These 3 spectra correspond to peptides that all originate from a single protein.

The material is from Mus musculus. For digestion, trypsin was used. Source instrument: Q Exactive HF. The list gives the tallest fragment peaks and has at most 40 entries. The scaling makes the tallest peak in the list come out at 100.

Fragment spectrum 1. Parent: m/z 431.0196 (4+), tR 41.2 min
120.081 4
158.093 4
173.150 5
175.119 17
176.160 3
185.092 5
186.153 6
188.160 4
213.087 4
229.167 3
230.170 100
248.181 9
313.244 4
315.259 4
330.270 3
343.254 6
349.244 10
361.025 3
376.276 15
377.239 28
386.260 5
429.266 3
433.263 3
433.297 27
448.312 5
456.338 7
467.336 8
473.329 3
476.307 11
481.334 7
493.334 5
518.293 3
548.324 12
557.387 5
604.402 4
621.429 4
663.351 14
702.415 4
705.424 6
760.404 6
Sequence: FVK(tmt)K(tmt)PDDGK(tmt)
Reliability: 0.99
Identified fragments:
m/z 120.081: imm. F
m/z 230.170: whole tag
m/z 376.276: y1
m/z 433.297: y2
m/z 481.334: b4^2
m/z 548.324: y3
m/z 604.402: b3
m/z 663.351: y4
m/z 760.404: y5

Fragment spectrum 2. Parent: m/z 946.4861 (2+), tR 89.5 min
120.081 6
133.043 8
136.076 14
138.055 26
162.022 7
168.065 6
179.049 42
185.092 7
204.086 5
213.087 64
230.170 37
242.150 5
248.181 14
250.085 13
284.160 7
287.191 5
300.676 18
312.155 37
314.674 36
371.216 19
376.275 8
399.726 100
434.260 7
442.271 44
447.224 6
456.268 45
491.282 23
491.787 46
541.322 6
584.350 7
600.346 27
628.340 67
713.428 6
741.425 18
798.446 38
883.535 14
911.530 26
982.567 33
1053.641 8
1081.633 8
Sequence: (tmt)-GFGHIGIAVPDVYSAC(cam)
Reliability: 0.99
Identified fragments:
m/z 120.081: imm. F
m/z 133.043: imm. C(cam)
m/z 136.076: imm. Y
m/z 179.049: y1
m/z 230.170: whole tag
m/z 242.150: internal GIA
m/z 250.085: y2
m/z 287.191: b1
m/z 312.155: internal VPD
m/z 434.260: b2
m/z 491.282: b3
m/z 491.787: b8^2
m/z 541.322: b9^2
m/z 600.346: a4
m/z 628.340: b4
m/z 713.428: a5
m/z 741.425: b5
m/z 798.446: b6
m/z 883.535: a7
m/z 911.530: b7
m/z 982.567: b8
m/z 1053.641: a9
m/z 1081.633: b9

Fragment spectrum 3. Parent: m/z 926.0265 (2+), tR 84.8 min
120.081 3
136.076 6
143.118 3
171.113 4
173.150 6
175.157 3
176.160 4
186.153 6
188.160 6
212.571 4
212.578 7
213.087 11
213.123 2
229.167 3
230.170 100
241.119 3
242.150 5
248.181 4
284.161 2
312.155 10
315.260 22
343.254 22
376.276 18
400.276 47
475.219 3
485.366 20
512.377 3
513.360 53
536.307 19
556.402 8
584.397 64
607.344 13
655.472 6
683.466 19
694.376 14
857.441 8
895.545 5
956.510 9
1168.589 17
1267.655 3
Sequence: (tmt)-IGIAVPDVYSAC(cam)K(tmt)
Reliability: 0.99
Identified fragments:
m/z 136.076: imm. Y
m/z 143.118: internal GI-28
m/z 171.113: internal GI
m/z 213.087: internal PD
m/z 230.170: whole tag
m/z 242.150: internal GIA
m/z 312.155: internal VPD
m/z 315.260: a1
m/z 343.254: b1
m/z 376.276: y1
m/z 400.276: b2
m/z 475.219: internal PDVY
m/z 485.366: a3
m/z 513.360: b3
m/z 536.307: y2
m/z 556.402: a4
m/z 584.397: b4
m/z 607.344: y3
m/z 655.472: a5
m/z 683.466: b5
m/z 694.376: y4
m/z 857.441: y5
m/z 895.545: b7
m/z 956.510: y6
m/z 1168.589: y8
m/z 1267.655: y9

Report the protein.
Lactoylglutathione lyase (Glo1, Q9CPU0).

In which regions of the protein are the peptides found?
GFGHIGIAVPDVYSAC (124-139), IGIAVPDVYSACK (128-140), FVKKPDDGK (149-157).

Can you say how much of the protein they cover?
They cover 26 of 184 residues (14%).